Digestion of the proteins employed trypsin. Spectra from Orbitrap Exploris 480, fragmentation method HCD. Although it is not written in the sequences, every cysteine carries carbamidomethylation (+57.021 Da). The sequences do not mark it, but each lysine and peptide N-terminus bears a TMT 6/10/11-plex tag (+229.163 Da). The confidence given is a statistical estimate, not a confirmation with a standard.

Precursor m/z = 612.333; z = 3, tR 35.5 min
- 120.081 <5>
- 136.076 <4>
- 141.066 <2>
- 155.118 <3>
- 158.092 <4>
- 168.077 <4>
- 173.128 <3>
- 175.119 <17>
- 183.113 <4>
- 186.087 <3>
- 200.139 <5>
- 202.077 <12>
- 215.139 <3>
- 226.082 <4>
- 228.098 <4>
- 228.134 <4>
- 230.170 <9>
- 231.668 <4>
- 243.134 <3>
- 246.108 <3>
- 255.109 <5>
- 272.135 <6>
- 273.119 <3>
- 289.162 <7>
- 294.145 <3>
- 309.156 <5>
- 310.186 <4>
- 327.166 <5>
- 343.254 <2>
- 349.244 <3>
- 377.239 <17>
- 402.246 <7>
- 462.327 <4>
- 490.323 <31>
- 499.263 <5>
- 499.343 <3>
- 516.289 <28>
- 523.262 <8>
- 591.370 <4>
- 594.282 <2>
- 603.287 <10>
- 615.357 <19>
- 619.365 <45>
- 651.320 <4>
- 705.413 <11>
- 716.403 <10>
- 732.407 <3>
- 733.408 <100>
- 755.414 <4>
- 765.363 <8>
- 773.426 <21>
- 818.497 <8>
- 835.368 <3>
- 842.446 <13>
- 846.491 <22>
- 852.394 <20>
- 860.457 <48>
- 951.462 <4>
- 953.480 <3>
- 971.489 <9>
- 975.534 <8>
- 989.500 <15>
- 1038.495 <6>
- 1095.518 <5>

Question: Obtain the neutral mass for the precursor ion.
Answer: 1833.977 Da [(m/z − 1.00728) × 3].

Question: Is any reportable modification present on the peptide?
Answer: None.

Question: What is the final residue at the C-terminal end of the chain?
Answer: Arginine, i.e. R.

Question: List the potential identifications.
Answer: {"FIENLESGTVNINR": "secure"}

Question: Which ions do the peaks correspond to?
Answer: 120.08 -> imm(F); 158.09 -> y1-NH3; 175.12 -> y1; 200.14 -> internal NL-CO; 215.14 -> internal IE-CO; 228.10 -> internal SGT-H2O; 228.13 -> internal NL; 230.17 -> cleaved tag; 243.13 -> internal IE; 246.11 -> internal SGT; 272.14 -> y2-NH3; 289.16 -> y2; 349.24 -> a1; 377.24 -> b1; 402.25 -> y3; 462.33 -> a2; 490.32 -> b2; 499.26 -> y4-NH3; 516.29 -> y4; 591.37 -> a3; 615.36 -> y5; 619.37 -> b3; 705.41 -> a4; 716.40 -> y6; 733.41 -> b4; 755.41 -> y7-H2O; 773.43 -> y7; 818.50 -> a5; 842.45 -> y8-H2O; 846.49 -> b5; 860.46 -> y8; 971.49 -> y9-H2O; 975.53 -> b6; 989.50 -> y9

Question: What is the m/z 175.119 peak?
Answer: Ion y1 is the peak at m/z 175.119: the last residue (R), charge 1+.

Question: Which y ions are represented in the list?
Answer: y1, y2, y3, y4, y5, y6, y7, y8 and y9.

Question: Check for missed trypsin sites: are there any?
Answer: No.